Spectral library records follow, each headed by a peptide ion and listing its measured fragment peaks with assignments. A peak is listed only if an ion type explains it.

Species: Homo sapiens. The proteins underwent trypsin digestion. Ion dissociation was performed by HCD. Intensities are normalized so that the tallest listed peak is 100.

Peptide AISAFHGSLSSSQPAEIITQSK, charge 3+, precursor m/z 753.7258
101.0702 = 14 (Imm-Q)
141.1009 = 12 (int PA-CO)
147.1114 = 4 (y_1)
157.1322 = 62 (a_2)
169.0956 = 15 (int PA)
175.0698 = 6 (int SS)
185.1267 = 21 (b_2)
216.0959 = 10 (int SQ)
234.1429 = 9 (y_2)
298.1374 = 22 (int PAE)
362.2000 = 6 (y_3)
411.2208 = 14 (int PAEI)
463.2474 = 29 (y_4)
524.3032 = 6 (int PAEII)
576.3306 = 24 (y_5)
627.3205 = 6 (b_6)
689.4138 = 20 (y_6)
771.3726 = 8 (b_8)
818.4552 = 21 (y_7)
866.4443 = 6 (b_9-H2O)
884.4559 = 14 (b_9)
889.4921 = 18 (y_8)
953.4750 = 11 (b_10-H2O)
971.4863 = 8 (b_10)
986.5425 = 100 (y_9)
1040.5076 = 8 (b_11-H2O)
1058.5167 = 7 (b_11)
1097.5746 = 4 (y_10-NH3)
1127.5391 = 10 (b_12-H2O)
1145.5504 = 6 (b_12)
1255.5962 = 7 (b_13-H2O)
1273.6044 = 15 (b_13)
Assignment confidence: almost certain, 99%

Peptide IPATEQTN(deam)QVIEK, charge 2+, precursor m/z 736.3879
102.0552 = 14 (Imm-E)
129.1026 = 61 (y_1-H2O)
130.0865 = 33 (y_1-NH3)
141.1026 = 31 (int PA-CO)
147.1129 = 85 (y_1)
169.0974 = 44 (int PA)
183.1495 = 32 (a_2)
211.1448 = 42 (b_2)
258.1457 = 59 (y_2-H2O)
270.1457 = 27 (int PAT)
276.1548 = 69 (y_2)
389.2415 = 31 (y_3)
527.2475 = 16 (int PATEQ)
616.3721 = 37 (y_5)
670.8401 = 40 (y_12-H2O++)
671.3397 = 43 (y_12-NH3++)
679.8398 = 100 (y_12++)
731.3950 = 33 (y_6)
832.4351 = 31 (y_7)
943.4733 = 15 (y_8-NH3)
1083.5389 = 35 (b_10)
1089.5309 = 31 (y_9)
1190.5897 = 43 (y_10)
1261.6318 = 44 (y_11)
Assignment confidence: highly likely, 90%
Alternatives: IPATEQTNQ(deam)VIEK - less likely, 10%

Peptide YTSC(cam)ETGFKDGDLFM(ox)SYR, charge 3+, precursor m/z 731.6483
120.0805 = 11 (Imm-F)
133.0428 = 8 (Imm-C(cam))
136.0755 = 100 (Imm-Y)
175.1191 = 14 (y_1)
237.1230 = 51 (a_2)
247.1077 = 10 (b_2-H2O)
248.0698 = 12 (int SC(cam))
265.1180 = 19 (b_2)
276.1699 = 5 (int FK)
290.0801 = 5 (int C(cam)E)
334.1396 = 6 (b_3-H2O)
338.1819 = 6 (y_2)
425.2139 = 9 (y_3)
508.2502 = 12 (y_4-CH4SO)
572.2496 = 12 (y_4)
624.2880 = 9 (y_10++)
655.3191 = 12 (y_5-CH4SO)
719.3181 = 10 (y_5)
768.4030 = 17 (y_6-CH4SO)
832.4050 = 10 (y_6)
921.3947 = 6 (y_15++)
932.9106 = 18 (y_16-CH4SO++)
940.4498 = 20 (y_8-CH4SO)
964.9101 = 15 (y_16++)
983.4368 = 10 (y_17-CH4SO++)
1004.4495 = 10 (y_8)
1015.4360 = 7 (y_17++)
1055.4769 = 27 (y_9-CH4SO)
1119.4766 = 19 (y_9)
1183.5767 = 12 (y_10-CH4SO)
1247.5669 = 7 (y_10)
Assignment confidence: almost certain, 99%